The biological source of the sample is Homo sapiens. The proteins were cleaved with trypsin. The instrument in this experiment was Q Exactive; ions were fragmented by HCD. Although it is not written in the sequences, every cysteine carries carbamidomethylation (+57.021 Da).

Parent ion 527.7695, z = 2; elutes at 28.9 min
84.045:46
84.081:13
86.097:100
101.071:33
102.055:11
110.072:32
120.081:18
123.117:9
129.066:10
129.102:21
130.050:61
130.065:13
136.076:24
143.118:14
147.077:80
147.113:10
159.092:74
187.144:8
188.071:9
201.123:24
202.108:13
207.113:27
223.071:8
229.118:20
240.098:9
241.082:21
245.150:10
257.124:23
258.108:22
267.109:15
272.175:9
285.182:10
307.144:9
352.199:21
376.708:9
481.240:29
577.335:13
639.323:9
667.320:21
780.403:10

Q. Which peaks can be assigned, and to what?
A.
147.077: y1 +Q
352.199: b3 +TLH
481.240: b4 +E
667.320: b5 +W
780.403: b6 +L
129.066: y1-H2O
130.050: y1-NH3
257.124: y2-H2O
258.108: y2-NH3
187.144: a2
639.323: a5
267.109: HE internal
84.045: Imm-E-H2O
86.097: Imm-L/I
101.071: Imm-Q
102.055: Imm-E
110.072: Imm-H
159.092: Imm-W

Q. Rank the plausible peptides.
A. TLHEWLQQ
Assignment confidence: almost certain, 99%
Next best: none